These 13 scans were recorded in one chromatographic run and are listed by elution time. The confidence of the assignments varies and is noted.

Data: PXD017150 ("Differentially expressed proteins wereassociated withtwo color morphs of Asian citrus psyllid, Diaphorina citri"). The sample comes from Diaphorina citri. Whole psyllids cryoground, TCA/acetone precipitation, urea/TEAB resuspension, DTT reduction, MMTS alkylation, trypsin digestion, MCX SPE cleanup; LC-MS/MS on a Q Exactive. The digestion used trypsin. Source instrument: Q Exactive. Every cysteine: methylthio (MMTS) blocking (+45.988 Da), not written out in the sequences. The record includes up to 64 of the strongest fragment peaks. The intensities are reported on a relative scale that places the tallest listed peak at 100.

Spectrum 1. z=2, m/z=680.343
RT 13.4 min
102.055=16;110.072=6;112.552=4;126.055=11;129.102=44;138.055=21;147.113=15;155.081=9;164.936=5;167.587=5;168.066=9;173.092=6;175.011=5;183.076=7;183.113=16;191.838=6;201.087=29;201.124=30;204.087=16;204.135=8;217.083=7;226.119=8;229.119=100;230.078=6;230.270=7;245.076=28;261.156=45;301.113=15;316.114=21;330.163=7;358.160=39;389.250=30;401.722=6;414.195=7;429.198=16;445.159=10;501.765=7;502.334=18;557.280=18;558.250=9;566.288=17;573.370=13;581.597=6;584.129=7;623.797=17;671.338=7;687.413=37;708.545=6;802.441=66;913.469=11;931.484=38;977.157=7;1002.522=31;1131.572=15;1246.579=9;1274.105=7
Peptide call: LDEAEN(+0.98)NALKGGK (fairly confident); else LDEAENN(+0.98)ALKGGK (doubtful)
Molecular formula: C56H94N16O23
Share of listed intensity explained: 82%
Bonds covered: 12 of 12
Source protein: Myosin heavy chain, muscle-like (LOC103512418, A0A3Q0IZQ4)
Species: Diaphorina citri
Stretches of unproven order: none
Fragment assignments under the best match:
102.055=16 E immonium;110.072=6 ?;112.552=4 ?;126.055=11 ?;129.102=44 y1-18;138.055=21 ?;147.113=15 y1;155.081=9 ?;164.936=5 ?;167.587=5 ?;168.066=9 ?;173.092=6 internal-EA-28;175.011=5 ?;183.076=7 internal-EA-18;183.113=16 ?;191.838=6 ?;201.087=29 internal-EA;201.124=30 a2;204.087=16 ?;204.135=8 y2;217.083=7 internal-DE-28;226.119=8 ?;229.119=100 b2;230.078=6 internal-N(+0.98)N;230.270=7 ?;245.076=28 internal-DE;261.156=45 y3;301.113=15 internal-N(+0.98)NA;316.114=21 internal-DEA;330.163=7 a3;358.160=39 b3;389.250=30 y4;401.722=6 y8^2+;414.195=7 internal-N(+0.98)NAL;429.198=16 b4;445.159=10 internal-DEAE;501.765=7 y10^2+;502.334=18 y5;557.280=18 y11-18^2+;558.250=9 ?;566.288=17 y11^2+;573.370=13 y6;581.597=6 ?;584.129=7 ?;623.797=17 y12^2+;671.338=7 p-18^2+;687.413=37 y7;708.545=6 ?;802.441=66 y8;913.469=11 y9-18;931.484=38 y9;977.157=7 ?;1002.522=31 y10;1131.572=15 y11;1246.579=9 y12;1274.105=7 ?

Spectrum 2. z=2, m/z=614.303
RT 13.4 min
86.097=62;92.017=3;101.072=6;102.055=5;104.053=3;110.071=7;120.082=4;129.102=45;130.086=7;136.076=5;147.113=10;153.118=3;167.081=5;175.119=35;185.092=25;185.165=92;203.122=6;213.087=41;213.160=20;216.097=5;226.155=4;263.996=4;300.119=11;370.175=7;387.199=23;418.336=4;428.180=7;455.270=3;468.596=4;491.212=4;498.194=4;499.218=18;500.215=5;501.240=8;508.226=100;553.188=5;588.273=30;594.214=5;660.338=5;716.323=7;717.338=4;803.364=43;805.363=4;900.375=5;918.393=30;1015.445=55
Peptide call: VIPDSQSNPN(+0.98)R (fairly confident)
Molecular formula: C50H82N16O20
Share of listed intensity explained: 79%
Bonds covered: 7 of 10
Source protein: PDZ and LIM domain protein 3 isoform X1 (LOC103517780, A0A1S3DG36)
Species: Diaphorina citri
Stretches of unproven order: V1-I2, S5-Q6, P9-N10
Fragment assignments:
86.097=62 L/I immonium;92.017=3 ?;101.072=6 Q immonium;102.055=5 ?;104.053=3 ?;110.071=7 ?;120.082=4 ?;129.102=45 ?;130.086=7 ?;136.076=5 ?;147.113=10 ?;153.118=3 ?;167.081=5 ?;175.119=35 y1;185.092=25 internal-PD-28;185.165=92 a2;203.122=6 ?;213.087=41 internal-PD;213.160=20 b2;216.097=5 internal-SQ;226.155=4 ?;263.996=4 ?;300.119=11 internal-PDS;370.175=7 y3-17;387.199=23 y3;418.336=4 ?;428.180=7 internal-PDSQ;455.270=3 ?;468.596=4 ?;491.212=4 ?;498.194=4 ?;499.218=18 y9-18^2+;500.215=5 ?;501.240=8 y4;508.226=100 y9^2+;553.188=5 ?;588.273=30 y5;594.214=5 ?;660.338=5 ?;716.323=7 ?;717.338=4 ?;803.364=43 y7;805.363=4 ?;900.375=5 y8-18;918.393=30 y8;1015.445=55 y9

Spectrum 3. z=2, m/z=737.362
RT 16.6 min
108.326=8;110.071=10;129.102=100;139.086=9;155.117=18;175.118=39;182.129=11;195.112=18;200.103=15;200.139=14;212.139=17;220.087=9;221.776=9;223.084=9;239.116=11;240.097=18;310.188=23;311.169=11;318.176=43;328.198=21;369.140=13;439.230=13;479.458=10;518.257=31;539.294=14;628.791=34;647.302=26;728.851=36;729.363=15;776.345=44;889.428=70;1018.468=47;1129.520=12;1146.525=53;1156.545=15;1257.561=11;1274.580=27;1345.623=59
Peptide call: KAQQELEEAEE(+14.02)R (fairly confident)
Molecular formula: C60H100N18O25
Share of listed intensity explained: 68%
Bonds covered: 10 of 11
Source protein: Myosin heavy chain, muscle-like (LOC103512418, A0A3Q0IZQ4)
Species: Diaphorina citri
Stretches of unproven order: A9-E10
Fragment assignments:
108.326=8 ?;110.071=10 ?;129.102=100 ?;139.086=9 ?;155.117=18 ?;175.118=39 y1;182.129=11 b2-18;195.112=18 ?;200.103=15 internal-AQ;200.139=14 b2;212.139=17 ?;220.087=9 ?;221.776=9 ?;223.084=9 ?;239.116=11 ?;240.097=18 ?;310.188=23 b3-18;311.169=11 b3-17;318.176=43 y2;328.198=21 b3;369.140=13 ?;439.230=13 b4-17;479.458=10 ?;518.257=31 y4;539.294=14 ?;628.791=34 y10-18^2+;647.302=26 y5;728.851=36 p-17^2+;729.363=15 ?;776.345=44 y6;889.428=70 y7;1018.468=47 y8;1129.520=12 ?;1146.525=53 y9;1156.545=15 b10;1257.561=11 y10-17;1274.580=27 y10;1345.623=59 y11

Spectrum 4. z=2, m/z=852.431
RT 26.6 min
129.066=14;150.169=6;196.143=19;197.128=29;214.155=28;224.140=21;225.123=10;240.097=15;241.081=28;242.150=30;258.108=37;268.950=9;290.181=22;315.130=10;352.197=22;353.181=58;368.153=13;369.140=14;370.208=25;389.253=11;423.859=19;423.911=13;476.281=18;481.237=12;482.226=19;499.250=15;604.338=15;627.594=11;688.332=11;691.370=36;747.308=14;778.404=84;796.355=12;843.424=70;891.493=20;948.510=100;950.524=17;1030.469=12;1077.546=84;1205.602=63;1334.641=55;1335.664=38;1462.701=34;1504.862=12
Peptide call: QLQEQEGLSSQSVTR(+14.02) (fairly confident)
Molecular formula: C69H118N22O28
Share of listed intensity explained: 77%
Bonds covered: 12 of 14
Source protein: Paramyosin, long form (LOC103508718, A0A3Q0IRX6)
Species: Diaphorina citri
Stretches of unproven order: Q1-L2, T14-R15
Fragment assignments:
129.066=14 ?;150.169=6 ?;196.143=19 ?;197.128=29 ?;214.155=28 a2;224.140=21 b2-18;225.123=10 b2-17;240.097=15 internal-QE-18;241.081=28 ?;242.150=30 b2;258.108=37 internal-QE;268.950=9 ?;290.181=22 y2;315.130=10 internal-QEG;352.197=22 b3-18;353.181=58 b3-17;368.153=13 ?;369.140=14 ?;370.208=25 b3;389.253=11 y3;423.859=19 ?;423.911=13 ?;476.281=18 y4;481.237=12 b4-18;482.226=19 b4-17;499.250=15 b4;604.338=15 y5;627.594=11 ?;688.332=11 ?;691.370=36 y6;747.308=14 ?;778.404=84 y7;796.355=12 b7-17;843.424=70 p-18^2+;891.493=20 y8;948.510=100 y9;950.524=17 ?;1030.469=12 ?;1077.546=84 y10;1205.602=63 y11;1334.641=55 y12;1335.664=38 ?;1462.701=34 y13;1504.862=12 ?

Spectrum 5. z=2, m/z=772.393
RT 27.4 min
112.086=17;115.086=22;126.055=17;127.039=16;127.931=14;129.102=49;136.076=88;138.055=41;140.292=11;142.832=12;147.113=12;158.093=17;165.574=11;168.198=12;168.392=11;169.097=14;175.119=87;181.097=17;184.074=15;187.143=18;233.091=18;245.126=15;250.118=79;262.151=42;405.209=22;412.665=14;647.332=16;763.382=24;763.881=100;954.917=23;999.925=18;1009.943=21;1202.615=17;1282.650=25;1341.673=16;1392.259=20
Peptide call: RANALQNELEE(+14.02)SR (doubtful)
Fragment assignments:
112.086=17 R-17 immonium;115.086=22 ?;126.055=17 ?;127.039=16 ?;127.931=14 ?;129.102=49 ?;136.076=88 ?;138.055=41 ?;140.292=11 ?;142.832=12 ?;147.113=12 ?;158.093=17 y1-17;165.574=11 ?;168.198=12 ?;168.392=11 ?;169.097=14 ?;175.119=87 y1;181.097=17 ?;184.074=15 ?;187.143=18 ?;233.091=18 ?;245.126=15 y2-17;250.118=79 ?;262.151=42 y2;405.209=22 y3;412.665=14 ?;647.332=16 y5;763.382=24 p-18^2+;763.881=100 p-17^2+;954.917=23 ?;999.925=18 ?;1009.943=21 ?;1202.615=17 y10;1282.650=25 b11;1341.673=16 ?;1392.259=20 ?

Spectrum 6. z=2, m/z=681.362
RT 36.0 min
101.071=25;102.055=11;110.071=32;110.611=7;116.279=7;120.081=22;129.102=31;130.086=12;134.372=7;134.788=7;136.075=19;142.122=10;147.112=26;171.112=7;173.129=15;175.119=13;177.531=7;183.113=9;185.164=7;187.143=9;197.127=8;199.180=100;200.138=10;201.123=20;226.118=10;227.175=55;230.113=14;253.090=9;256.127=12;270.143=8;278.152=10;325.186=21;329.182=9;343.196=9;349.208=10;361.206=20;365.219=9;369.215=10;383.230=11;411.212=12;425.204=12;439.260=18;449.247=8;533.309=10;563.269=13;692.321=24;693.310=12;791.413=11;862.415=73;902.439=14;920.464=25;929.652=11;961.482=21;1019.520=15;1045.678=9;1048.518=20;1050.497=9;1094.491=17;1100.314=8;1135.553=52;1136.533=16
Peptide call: ILSSVGIESDAE(+14.02)K (fairly confident)
Molecular formula: C58H100N14O23
Share of listed intensity explained: 48%
Bonds covered: 7 of 12
Source protein: Large ribosomal subunit protein P2 (LOC103516225, Q0PXX2)
Species: Diaphorina citri
Stretches of unproven order: G6-E8, S9-D10, A11-E12
Fragment assignments:
101.071=25 ?;102.055=11 E immonium;110.071=32 ?;110.611=7 ?;116.279=7 ?;120.081=22 ?;129.102=31 y1-18;130.086=12 y1-17;134.372=7 ?;134.788=7 ?;136.075=19 ?;142.122=10 ?;147.112=26 y1;171.112=7 internal-GI;173.129=15 internal-LS-28;175.119=13 ?;177.531=7 ?;183.113=9 internal-LS-18;185.164=7 ?;187.143=9 ?;197.127=8 ?;199.180=100 a2;200.138=10 ?;201.123=20 internal-LS;226.118=10 ?;227.175=55 b2;230.113=14 ?;253.090=9 ?;256.127=12 ?;270.143=8 ?;278.152=10 ?;325.186=21 ?;329.182=9 ?;343.196=9 y3-18;349.208=10 ?;361.206=20 y3;365.219=9 ?;369.215=10 ?;383.230=11 b4-18;411.212=12 ?;425.204=12 ?;439.260=18 ?;449.247=8 ?;533.309=10 ?;563.269=13 y5;692.321=24 ?;693.310=12 ?;791.413=11 ?;862.415=73 y8;902.439=14 ?;920.464=25 ?;929.652=11 ?;961.482=21 y9;1019.520=15 ?;1045.678=9 ?;1048.518=20 y10;1050.497=9 ?;1094.491=17 ?;1100.314=8 ?;1135.553=52 y11;1136.533=16 ?

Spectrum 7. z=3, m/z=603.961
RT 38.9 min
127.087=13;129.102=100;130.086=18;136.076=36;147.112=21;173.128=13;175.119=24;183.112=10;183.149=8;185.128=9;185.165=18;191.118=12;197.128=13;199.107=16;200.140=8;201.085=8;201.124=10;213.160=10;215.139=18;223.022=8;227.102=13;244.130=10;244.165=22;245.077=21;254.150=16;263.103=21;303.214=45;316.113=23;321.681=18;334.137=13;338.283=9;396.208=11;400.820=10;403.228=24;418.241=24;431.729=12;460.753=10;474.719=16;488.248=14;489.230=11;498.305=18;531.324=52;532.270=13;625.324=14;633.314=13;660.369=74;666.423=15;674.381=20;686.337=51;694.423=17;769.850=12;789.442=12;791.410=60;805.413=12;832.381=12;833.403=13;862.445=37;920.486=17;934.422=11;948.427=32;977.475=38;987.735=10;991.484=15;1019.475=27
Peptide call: KE(+14.02)VDEAFDAMEIDRK (leaning); else KEVDE(+14.02)AFDAMEIDRK (doubtful)
Source protein: Myosin regulatory light chain 2 (LOC103515034, A0A3Q0J580)
Species: Diaphorina citri
Fragment assignments under the best match:
127.087=13 ?;129.102=100 y1-18;130.086=18 y1-17;136.076=36 ?;147.112=21 y1;173.128=13 ?;175.119=24 ?;183.112=10 ?;183.149=8 ?;185.128=9 ?;185.165=18 ?;191.118=12 ?;197.128=13 ?;199.107=16 ?;200.140=8 ?;201.085=8 ?;201.124=10 ?;213.160=10 ?;215.139=18 ?;223.022=8 ?;227.102=13 ?;244.130=10 ?;244.165=22 a2;245.077=21 internal-DE;254.150=16 b2-18;263.103=21 internal-FD;303.214=45 y2;316.113=23 internal-DEA;321.681=18 y5-18^2+;334.137=13 internal-AFD;338.283=9 ?;396.208=11 y6^2+;400.820=10 ?;403.228=24 ?;418.241=24 y3;431.729=12 y7^2+;460.753=10 ?;474.719=16 b8^2+;488.248=14 ?;489.230=11 ?;498.305=18 ?;531.324=52 y4;532.270=13 ?;625.324=14 ?;633.314=13 ?;660.369=74 y5;666.423=15 ?;674.381=20 ?;686.337=51 b6;694.423=17 ?;769.850=12 y13^2+;789.442=12 ?;791.410=60 y6;805.413=12 a7;832.381=12 b14^2+;833.403=13 b7;862.445=37 y7;920.486=17 ?;934.422=11 ?;948.427=32 b8;977.475=38 y8;987.735=10 ?;991.484=15 ?;1019.475=27 b9

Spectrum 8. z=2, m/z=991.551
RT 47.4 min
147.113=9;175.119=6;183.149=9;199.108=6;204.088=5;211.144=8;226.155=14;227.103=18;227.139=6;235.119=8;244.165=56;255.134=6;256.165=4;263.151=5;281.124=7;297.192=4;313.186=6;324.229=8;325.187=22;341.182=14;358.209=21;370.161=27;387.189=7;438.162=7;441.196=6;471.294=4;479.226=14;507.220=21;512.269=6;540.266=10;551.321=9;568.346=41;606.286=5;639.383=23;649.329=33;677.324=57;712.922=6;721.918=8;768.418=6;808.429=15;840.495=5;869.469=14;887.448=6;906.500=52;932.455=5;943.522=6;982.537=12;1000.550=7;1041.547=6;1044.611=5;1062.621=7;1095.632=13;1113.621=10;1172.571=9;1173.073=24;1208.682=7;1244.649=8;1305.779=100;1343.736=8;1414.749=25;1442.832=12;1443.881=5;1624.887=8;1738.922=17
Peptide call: VAPEE(+14.02)HPILLTEAPLNPK (tentative); else VAPE(+14.02)EHPILLTEAPLNPK (tentative)
Source protein: Actin, muscle isoform X1 (LOC103506086, A0A1S3CVP9)
Species: Diaphorina citri
Fragment assignments under the best match:
147.113=9 y1;175.119=6 ?;183.149=9 internal-PI-28;199.108=6 internal-PE-28;204.088=5 ?;211.144=8 internal-PI;226.155=14 y2-18;227.103=18 internal-PE;227.139=6 y2-17;235.119=8 internal-HP;244.165=56 y2;255.134=6 ?;256.165=4 ?;263.151=5 ?;281.124=7 internal-E(+14.02)H;297.192=4 ?;313.186=6 ?;324.229=8 internal-PIL;325.187=22 internal-PLN;341.182=14 y3-17;358.209=21 y3;370.161=27 internal-PEE(+14.02);387.189=7 ?;438.162=7 ?;441.196=6 internal-APEE(+14.02);471.294=4 y4;479.226=14 ?;507.220=21 internal-PEE(+14.02)H;512.269=6 a5;540.266=10 b5;551.321=9 y5-17;568.346=41 y5;606.286=5 ?;639.383=23 y6;649.329=33 a6;677.324=57 b6;712.922=6 y13-18^2+;721.918=8 y13^2+;768.418=6 y7;808.429=15 ?;840.495=5 ?;869.469=14 y8;887.448=6 b8;906.500=52 y16^2+;932.455=5 ?;943.522=6 ?;982.537=12 p-18^2+;1000.550=7 b9;1041.547=6 ?;1044.611=5 ?;1062.621=7 ?;1095.632=13 y10;1113.621=10 b10;1172.571=9 ?;1173.073=24 ?;1208.682=7 ?;1244.649=8 ?;1305.779=100 y12;1343.736=8 b12;1414.749=25 b13;1442.832=12 y13;1443.881=5 ?;1624.887=8 b15;1738.922=17 b16

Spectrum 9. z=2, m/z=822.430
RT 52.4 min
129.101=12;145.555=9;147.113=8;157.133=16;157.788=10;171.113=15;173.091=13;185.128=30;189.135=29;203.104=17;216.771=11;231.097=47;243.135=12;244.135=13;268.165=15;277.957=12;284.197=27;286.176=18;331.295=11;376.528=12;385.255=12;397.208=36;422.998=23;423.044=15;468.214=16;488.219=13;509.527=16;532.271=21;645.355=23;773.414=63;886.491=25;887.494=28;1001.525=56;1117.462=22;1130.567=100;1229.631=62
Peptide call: LATEVEDLQLEVDR(+14.02) (tentative); else LATEVEDLQLE(+14.02)VDR (doubtful); else LATEVEDLQLEVD(+14.02)R (doubtful)
Source protein: Myosin heavy chain, muscle-like (LOC103512418, A0A3Q0IZQ4)
Species: Diaphorina citri
Fragment assignments under the best match:
129.101=12 ?;145.555=9 ?;147.113=8 ?;157.133=16 a2;157.788=10 ?;171.113=15 ?;173.091=13 internal-AT;185.128=30 b2;189.135=29 y1;203.104=17 internal-TE-28;216.771=11 ?;231.097=47 internal-TE;243.135=12 internal-LE;244.135=13 ?;268.165=15 b3-18;277.957=12 ?;284.197=27 ?;286.176=18 b3;331.295=11 ?;376.528=12 ?;385.255=12 ?;397.208=36 b4-18;422.998=23 ?;423.044=15 ?;468.214=16 ?;488.219=13 ?;509.527=16 ?;532.271=21 y4;645.355=23 y5;773.414=63 y6;886.491=25 y7;887.494=28 ?;1001.525=56 y8;1117.462=22 ?;1130.567=100 y9;1229.631=62 y10

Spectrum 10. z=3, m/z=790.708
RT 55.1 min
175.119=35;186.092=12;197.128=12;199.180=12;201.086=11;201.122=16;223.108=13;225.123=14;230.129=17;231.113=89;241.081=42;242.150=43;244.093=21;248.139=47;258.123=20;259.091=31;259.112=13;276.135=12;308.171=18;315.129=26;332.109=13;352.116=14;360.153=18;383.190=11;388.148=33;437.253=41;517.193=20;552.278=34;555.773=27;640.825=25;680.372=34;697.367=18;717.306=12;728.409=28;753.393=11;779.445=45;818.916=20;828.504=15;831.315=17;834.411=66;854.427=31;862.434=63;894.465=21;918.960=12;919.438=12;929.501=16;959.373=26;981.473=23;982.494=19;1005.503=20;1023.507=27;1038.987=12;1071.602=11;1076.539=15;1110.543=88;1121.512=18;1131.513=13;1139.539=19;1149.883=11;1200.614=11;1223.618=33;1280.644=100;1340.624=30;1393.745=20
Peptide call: QFEEEADQLGLSEDVKN(+0.98)YVR (confident)
Molecular formula: C102H156N26O39
Share of listed intensity explained: 63%
Bonds covered: 16 of 19
Source protein: peptide-methionine (S)-S-oxide reductase (LOC103506366, A0A3Q0ISB0)
Species: Diaphorina citri
Stretches of unproven order: D7-Q8, Y18-V19
Fragment assignments:
175.119=35 y1;186.092=12 ?;197.128=12 ?;199.180=12 ?;201.086=11 internal-EA;201.122=16 internal-LS;223.108=13 ?;225.123=14 ?;230.129=17 ?;231.113=89 ?;241.081=42 internal-EE-18;242.150=43 internal-QL;244.093=21 internal-DQ;248.139=47 a2;258.123=20 b2-18;259.091=31 internal-EE;259.112=13 b2-17;276.135=12 b2;308.171=18 ?;315.129=26 internal-ADQ;332.109=13 internal-SED;352.116=14 ?;360.153=18 ?;383.190=11 ?;388.148=33 b3-17;437.253=41 y3;517.193=20 b4-17;552.278=34 y4;555.773=27 y9^2+;640.825=25 y11^2+;680.372=34 y5;697.367=18 y12^2+;717.306=12 ?;728.409=28 ?;753.393=11 ?;779.445=45 y6;818.916=20 y14^2+;828.504=15 ?;831.315=17 b7-18;834.411=66 ?;854.427=31 y15^2+;862.434=63 ?;894.465=21 y7;918.960=12 y16^2+;919.438=12 ?;929.501=16 ?;959.373=26 b8-18;981.473=23 ?;982.494=19 ?;1005.503=20 y8-18;1023.507=27 y8;1038.987=12 y18-18^2+;1071.602=11 ?;1076.539=15 ?;1110.543=88 y9;1121.512=18 y19^2+;1131.513=13 ?;1139.539=19 ?;1149.883=11 ?;1200.614=11 ?;1223.618=33 y10;1280.644=100 y11;1340.624=30 ?;1393.745=20 y12

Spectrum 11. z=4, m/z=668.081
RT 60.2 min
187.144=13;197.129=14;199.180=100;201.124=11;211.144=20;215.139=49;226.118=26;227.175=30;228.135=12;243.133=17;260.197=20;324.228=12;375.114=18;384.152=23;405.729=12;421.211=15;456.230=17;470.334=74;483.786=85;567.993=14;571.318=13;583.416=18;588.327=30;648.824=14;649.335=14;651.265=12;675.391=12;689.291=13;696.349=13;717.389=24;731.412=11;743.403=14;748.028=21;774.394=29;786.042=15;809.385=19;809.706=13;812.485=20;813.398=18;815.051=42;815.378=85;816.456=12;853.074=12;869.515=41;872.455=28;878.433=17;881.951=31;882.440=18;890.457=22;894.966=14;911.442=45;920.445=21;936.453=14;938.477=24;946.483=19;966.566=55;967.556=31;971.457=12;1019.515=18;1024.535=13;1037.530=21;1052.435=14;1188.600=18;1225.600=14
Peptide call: LLSN(+0.98)GDKWESEIASNIHADHLYR (tentative)
Fragment assignments:
187.144=13 ?;197.129=14 ?;199.180=100 a2;201.124=11 ?;211.144=20 ?;215.139=49 ?;226.118=26 ?;227.175=30 b2;228.135=12 ?;243.133=17 ?;260.197=20 ?;324.228=12 ?;375.114=18 internal-SN(+0.98)GD;384.152=23 ?;405.729=12 ?;421.211=15 ?;456.230=17 y7^2+;470.334=74 ?;483.786=85 ?;567.993=14 ?;571.318=13 ?;583.416=18 ?;588.327=30 y4;648.824=14 y11^2+;649.335=14 ?;651.265=12 ?;675.391=12 ?;689.291=13 ?;696.349=13 y12-18^2+;717.389=24 ?;731.412=11 ?;743.403=14 ?;748.028=21 ?;774.394=29 y6;786.042=15 y20^3+;809.385=19 ?;809.706=13 ?;812.485=20 ?;813.398=18 y14^2+;815.051=42 y21^3+;815.378=85 ?;816.456=12 ?;853.074=12 ?;869.515=41 ?;872.455=28 ?;878.433=17 ?;881.951=31 ?;882.440=18 ?;890.457=22 ?;894.966=14 ?;911.442=45 y7;920.445=21 ?;936.453=14 ?;938.477=24 ?;946.483=19 ?;966.566=55 ?;967.556=31 ?;971.457=12 ?;1019.515=18 ?;1024.535=13 y8;1037.530=21 ?;1052.435=14 ?;1188.600=18 ?;1225.600=14 y10

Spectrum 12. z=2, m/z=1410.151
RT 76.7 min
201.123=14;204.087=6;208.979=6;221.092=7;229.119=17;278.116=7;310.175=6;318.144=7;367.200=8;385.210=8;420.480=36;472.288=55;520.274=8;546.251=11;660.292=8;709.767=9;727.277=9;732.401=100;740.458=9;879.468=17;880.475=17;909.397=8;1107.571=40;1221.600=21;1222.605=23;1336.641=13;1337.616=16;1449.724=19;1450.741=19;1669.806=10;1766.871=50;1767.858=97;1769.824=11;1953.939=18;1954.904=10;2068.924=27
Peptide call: EVVGYGFN(+0.98)GEPGYIDNPMFPYPSIR (fairly confident)
Molecular formula: C131H183N29O39S
Share of listed intensity explained: 59%
Bonds covered: 11 of 24
Stretches of unproven order: E1-V2, V3-G4, Y5-E10, G12-Y13, P17-M18, P20-Y21, P22-R25
Fragment assignments:
201.123=14 a2;204.087=6 ?;208.979=6 ?;221.092=7 internal-GY;229.119=17 b2;278.116=7 internal-GYG;310.175=6 b3-18;318.144=7 internal-PGY;367.200=8 b4-18;385.210=8 b4;420.480=36 ?;472.288=55 y4;520.274=8 ?;546.251=11 ?;660.292=8 ?;709.767=9 ?;727.277=9 ?;732.401=100 y6;740.458=9 ?;879.468=17 y7;880.475=17 y7 isotope;909.397=8 ?;1107.571=40 y9;1221.600=21 y10;1222.605=23 y10 isotope;1336.641=13 y11;1337.616=16 ?;1449.724=19 y12;1450.741=19 ?;1669.806=10 y14;1766.871=50 y15;1767.858=97 ?;1769.824=11 ?;1953.939=18 ?;1954.904=10 ?;2068.924=27 ?

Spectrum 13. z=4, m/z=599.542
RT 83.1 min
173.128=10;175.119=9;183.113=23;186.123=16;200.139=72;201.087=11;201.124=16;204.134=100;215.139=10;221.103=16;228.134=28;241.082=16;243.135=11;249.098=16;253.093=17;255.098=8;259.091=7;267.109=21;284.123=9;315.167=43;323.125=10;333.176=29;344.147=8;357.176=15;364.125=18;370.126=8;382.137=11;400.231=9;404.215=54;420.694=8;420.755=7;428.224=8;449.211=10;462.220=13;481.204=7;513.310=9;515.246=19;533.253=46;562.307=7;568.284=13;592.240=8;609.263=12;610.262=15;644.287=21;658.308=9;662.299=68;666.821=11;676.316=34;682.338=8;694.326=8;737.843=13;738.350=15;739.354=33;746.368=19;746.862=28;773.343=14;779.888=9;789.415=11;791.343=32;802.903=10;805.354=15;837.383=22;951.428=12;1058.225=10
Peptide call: NLEHDIDNIRE(+14.02)QLEEEAEGK (leaning); else NLEHDIDNIR(+14.02)EQLEEEAEGK (doubtful)
Source protein: Myosin heavy chain, muscle-like (LOC103520899, A0A3Q0JGS7)
Species: Diaphorina citri
Fragment assignments under the best match:
173.128=10 ?;175.119=9 ?;183.113=23 ?;186.123=16 y2-18;200.139=72 a2;201.087=11 internal-EA;201.124=16 ?;204.134=100 y2;215.139=10 internal-LE-28;221.103=16 ?;228.134=28 b2;241.082=16 internal-EE-18;243.135=11 internal-LE;249.098=16 internal-EH-18;253.093=17 internal-HD;255.098=8 ?;259.091=7 internal-EE;267.109=21 internal-EH;284.123=9 ?;315.167=43 y3-18;323.125=10 ?;333.176=29 y3;344.147=8 internal-DID;357.176=15 b3;364.125=18 internal-EHD-18;370.126=8 ?;382.137=11 internal-EHD;400.231=9 ?;404.215=54 y4;420.694=8 ?;420.755=7 ?;428.224=8 internal-RE(+14.02)Q;449.211=10 ?;462.220=13 ?;481.204=7 internal-HDID;513.310=9 ?;515.246=19 y5-18;533.253=46 y5;562.307=7 ?;568.284=13 ?;592.240=8 b5-17;609.263=12 b5;610.262=15 ?;644.287=21 y6-18;658.308=9 ?;662.299=68 y6;666.821=11 ?;676.316=34 ?;682.338=8 b11^2+;694.326=8 ?;737.843=13 b12-17^2+;738.350=15 b12-17^2+ isotope;739.354=33 ?;746.368=19 b12^2+;746.862=28 ?;773.343=14 y7-18;779.888=9 y13^2+;789.415=11 ?;791.343=32 y7;802.903=10 b13^2+;805.354=15 ?;837.383=22 b7;951.428=12 b8;1058.225=10 ?